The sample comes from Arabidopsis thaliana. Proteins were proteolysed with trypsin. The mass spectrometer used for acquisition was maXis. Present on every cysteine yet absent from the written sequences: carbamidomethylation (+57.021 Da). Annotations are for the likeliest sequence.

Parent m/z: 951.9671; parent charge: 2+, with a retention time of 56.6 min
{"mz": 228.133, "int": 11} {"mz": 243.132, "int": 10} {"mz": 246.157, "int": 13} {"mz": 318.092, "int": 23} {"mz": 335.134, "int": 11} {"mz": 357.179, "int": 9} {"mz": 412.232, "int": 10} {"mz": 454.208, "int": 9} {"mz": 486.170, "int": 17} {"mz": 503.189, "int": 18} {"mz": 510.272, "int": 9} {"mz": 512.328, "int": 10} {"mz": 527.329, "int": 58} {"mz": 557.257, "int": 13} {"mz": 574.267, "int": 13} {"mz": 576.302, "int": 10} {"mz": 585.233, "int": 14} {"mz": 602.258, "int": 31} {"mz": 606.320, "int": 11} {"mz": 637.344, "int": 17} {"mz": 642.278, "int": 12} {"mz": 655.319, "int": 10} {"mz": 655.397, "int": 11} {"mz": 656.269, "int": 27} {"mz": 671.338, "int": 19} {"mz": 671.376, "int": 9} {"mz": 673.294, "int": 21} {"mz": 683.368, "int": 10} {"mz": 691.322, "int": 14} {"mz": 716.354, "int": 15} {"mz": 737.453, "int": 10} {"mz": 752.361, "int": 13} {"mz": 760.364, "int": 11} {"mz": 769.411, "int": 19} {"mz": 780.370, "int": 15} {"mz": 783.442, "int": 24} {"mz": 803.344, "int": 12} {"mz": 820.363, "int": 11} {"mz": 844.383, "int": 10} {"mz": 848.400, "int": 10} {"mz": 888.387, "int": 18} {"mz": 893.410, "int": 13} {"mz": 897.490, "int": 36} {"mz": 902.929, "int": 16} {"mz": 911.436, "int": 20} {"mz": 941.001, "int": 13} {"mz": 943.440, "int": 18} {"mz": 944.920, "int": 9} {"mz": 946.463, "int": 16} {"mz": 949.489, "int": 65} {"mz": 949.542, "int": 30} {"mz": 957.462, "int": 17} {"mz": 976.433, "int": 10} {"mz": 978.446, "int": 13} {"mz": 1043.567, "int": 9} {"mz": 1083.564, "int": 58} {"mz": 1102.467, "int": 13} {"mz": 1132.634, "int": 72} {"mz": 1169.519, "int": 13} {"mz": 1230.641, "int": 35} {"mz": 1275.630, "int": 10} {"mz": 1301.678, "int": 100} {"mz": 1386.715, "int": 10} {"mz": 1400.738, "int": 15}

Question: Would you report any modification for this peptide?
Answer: No, there is none to report.

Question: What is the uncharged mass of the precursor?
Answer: 1901.920 Da, which is the difference m/z − 1.00728 multiplied by 2.

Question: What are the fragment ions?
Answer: 246.157 (y2 +AR), 527.329 (y5 +PLA), 655.397 (y6 +Q), 783.442 (y7 +Q), 897.490 (y8 +N), 1083.564 (y9 +W), 1230.641 (y10 +F), 1301.678 (y11 +A), 1400.738 (y12 +V), 503.189 (b5), 602.258 (b6 +V), 673.294 (b7 +A), 820.363 (b8 +F), 486.170 (b5-17), 585.233 (b6-17), 656.269 (b7-17), 803.344 (b8-17), 1102.467 (b10-18), 574.267 (a6), 943.440 (prec-17(2+))

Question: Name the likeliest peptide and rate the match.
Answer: ANMDAVAFWNQQPLAAR
Probability: 99%

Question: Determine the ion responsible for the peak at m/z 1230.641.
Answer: m/z 1230.641 is due to y10, that is, the last 10 residues (FWNQQPLAAR), charge 1+.

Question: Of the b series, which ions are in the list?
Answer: b5, b6, b7 and b8.

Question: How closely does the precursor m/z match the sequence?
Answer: Error in ppm: -0.5 (calculated m/z 951.9676).